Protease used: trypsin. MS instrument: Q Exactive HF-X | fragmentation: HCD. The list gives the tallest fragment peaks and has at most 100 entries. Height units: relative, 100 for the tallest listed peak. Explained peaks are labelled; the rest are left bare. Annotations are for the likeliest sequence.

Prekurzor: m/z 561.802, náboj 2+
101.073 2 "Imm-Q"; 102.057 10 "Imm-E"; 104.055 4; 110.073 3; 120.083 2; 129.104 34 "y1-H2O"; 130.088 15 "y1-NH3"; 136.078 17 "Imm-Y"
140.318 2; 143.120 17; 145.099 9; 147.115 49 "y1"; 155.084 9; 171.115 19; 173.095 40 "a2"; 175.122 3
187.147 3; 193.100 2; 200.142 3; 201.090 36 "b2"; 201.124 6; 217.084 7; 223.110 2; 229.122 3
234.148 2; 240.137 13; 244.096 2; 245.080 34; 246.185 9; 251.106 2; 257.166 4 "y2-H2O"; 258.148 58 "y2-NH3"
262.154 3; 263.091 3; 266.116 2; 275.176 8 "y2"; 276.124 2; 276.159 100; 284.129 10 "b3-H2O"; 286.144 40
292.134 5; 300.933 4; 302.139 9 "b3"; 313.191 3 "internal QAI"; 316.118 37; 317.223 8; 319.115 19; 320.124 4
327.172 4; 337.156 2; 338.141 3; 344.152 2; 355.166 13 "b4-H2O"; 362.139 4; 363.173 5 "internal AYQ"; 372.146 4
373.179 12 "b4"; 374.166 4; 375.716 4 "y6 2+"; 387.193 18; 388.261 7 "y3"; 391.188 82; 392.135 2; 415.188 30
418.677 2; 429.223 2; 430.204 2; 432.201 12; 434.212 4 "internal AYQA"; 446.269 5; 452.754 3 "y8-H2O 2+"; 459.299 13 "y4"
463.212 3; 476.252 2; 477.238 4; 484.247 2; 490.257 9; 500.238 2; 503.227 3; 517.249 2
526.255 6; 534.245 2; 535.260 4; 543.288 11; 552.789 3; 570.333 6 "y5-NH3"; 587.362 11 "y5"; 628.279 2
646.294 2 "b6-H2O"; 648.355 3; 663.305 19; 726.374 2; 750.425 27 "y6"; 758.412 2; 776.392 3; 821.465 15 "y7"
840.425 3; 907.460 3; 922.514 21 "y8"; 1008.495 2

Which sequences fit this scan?
* AETAYQAIQK [0.99]